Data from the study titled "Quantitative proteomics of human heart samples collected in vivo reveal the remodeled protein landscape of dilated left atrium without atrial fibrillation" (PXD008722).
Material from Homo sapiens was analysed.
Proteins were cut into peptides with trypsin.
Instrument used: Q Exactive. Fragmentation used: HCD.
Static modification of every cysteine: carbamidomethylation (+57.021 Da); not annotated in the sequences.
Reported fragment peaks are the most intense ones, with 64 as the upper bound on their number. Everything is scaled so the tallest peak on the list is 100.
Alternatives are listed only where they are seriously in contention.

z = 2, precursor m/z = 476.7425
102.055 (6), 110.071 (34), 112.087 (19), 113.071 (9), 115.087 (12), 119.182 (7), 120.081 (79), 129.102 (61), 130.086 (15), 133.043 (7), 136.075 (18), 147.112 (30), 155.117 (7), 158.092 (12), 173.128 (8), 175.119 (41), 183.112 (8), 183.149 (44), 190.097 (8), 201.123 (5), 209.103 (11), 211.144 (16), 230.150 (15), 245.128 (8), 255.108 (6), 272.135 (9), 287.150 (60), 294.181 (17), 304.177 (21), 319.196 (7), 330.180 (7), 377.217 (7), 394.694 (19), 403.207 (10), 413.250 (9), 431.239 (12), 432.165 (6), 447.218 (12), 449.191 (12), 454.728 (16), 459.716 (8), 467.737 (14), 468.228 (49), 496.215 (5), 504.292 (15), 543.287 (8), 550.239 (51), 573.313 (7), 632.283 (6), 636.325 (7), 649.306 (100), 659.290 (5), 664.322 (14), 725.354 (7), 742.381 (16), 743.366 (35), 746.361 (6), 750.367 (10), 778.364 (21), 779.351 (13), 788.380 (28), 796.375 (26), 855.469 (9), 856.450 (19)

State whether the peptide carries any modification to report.
No, nothing to report.

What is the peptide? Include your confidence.
* FRVTCNR | firm, 99%

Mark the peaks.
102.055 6 unassigned
110.071 34 unassigned
112.087 19 imm. R-NH3
113.071 9 unassigned
115.087 12 unassigned
119.182 7 unassigned
120.081 79 imm. F
129.102 61 unassigned
130.086 15 unassigned
133.043 7 imm. C(cam)
136.075 18 unassigned
147.112 30 unassigned
155.117 7 unassigned
158.092 12 y1-NH3
173.128 8 int VT-CO
175.119 41 y1
183.112 8 int VT-H2O
183.149 44 unassigned
190.097 8 unassigned
201.123 5 int VT
209.103 11 unassigned
211.144 16 unassigned
230.150 15 unassigned
245.128 8 unassigned
255.108 6 unassigned
272.135 9 y2-NH3
287.150 60 b2-NH3
294.181 17 unassigned
304.177 21 b2
319.196 7 unassigned
330.180 7 unassigned
377.217 7 unassigned
394.694 19 y6-NH3^2+
403.207 10 y6^2+
413.250 9 unassigned
431.239 12 unassigned
432.165 6 y3-NH3
447.218 12 unassigned
449.191 12 y3
454.728 16 unassigned
459.716 8 unassigned
467.737 14 prec-H2O^2+
468.228 49 prec-NH3^2+
496.215 5 unassigned
504.292 15 b4
543.287 8 unassigned
550.239 51 y4
573.313 7 unassigned
632.283 6 y5-NH3
636.325 7 a5
649.306 100 y5
659.290 5 unassigned
664.322 14 b5
725.354 7 unassigned
742.381 16 unassigned
743.366 35 unassigned
746.361 6 unassigned
750.367 10 a6
778.364 21 b6
779.351 13 unassigned
788.380 28 y6-NH3
796.375 26 unassigned
855.469 9 unassigned
856.450 19 unassigned

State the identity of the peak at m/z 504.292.
The peak at m/z 504.292 is the ion b4, which here means the first 4 residues (FRVT), charge 1+.

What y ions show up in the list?
y1, y3, y4, y5 and y6.

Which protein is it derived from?
tRNA (guanine(6)-N(2))-methyltransferase THUMP3 (THUMPD3, Q9BV44), residues 227 to 233.